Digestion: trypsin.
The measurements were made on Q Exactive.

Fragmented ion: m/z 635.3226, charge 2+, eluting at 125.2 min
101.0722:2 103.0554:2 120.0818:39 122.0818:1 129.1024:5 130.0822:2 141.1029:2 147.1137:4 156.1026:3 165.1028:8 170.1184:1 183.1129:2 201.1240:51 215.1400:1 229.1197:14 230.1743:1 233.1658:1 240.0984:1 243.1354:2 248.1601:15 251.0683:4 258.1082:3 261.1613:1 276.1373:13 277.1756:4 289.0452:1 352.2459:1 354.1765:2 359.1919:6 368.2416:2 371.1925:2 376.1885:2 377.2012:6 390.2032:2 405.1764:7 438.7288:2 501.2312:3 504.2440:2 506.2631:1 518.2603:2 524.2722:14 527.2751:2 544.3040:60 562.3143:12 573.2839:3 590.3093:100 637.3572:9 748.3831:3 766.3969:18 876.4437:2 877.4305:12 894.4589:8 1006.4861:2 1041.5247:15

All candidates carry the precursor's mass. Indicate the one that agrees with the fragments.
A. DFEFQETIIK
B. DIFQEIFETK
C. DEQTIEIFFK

B, which is DIFQEIFETK.

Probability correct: 99%
Identified fragments:
immonium Q: 101.07
immonium F: 120.08
y1-H2O: 129.10
y1: 147.11
a2: 201.12
internal-EI-CO: 215.14
b2: 229.12
internal-IF-CO: 233.17
internal-QE-H2O: 240.10
internal-EI: 243.14
y2: 248.16
internal-QE: 258.11
internal-IF: 261.16
y3-H2O: 359.19
internal-QEI: 371.19
b3: 376.19
y3: 377.20
internal-EIF: 390.20
internal-FQE: 405.18
y7-H2O²⁺: 438.73
b4: 504.24
y4-H2O: 506.26
internal-IFQE: 518.26
y4: 524.27
y5: 637.36
y6-H2O: 748.38
y6: 766.40
y7-H2O: 876.44
y7-NH3: 877.43
y7: 894.46
y8: 1041.52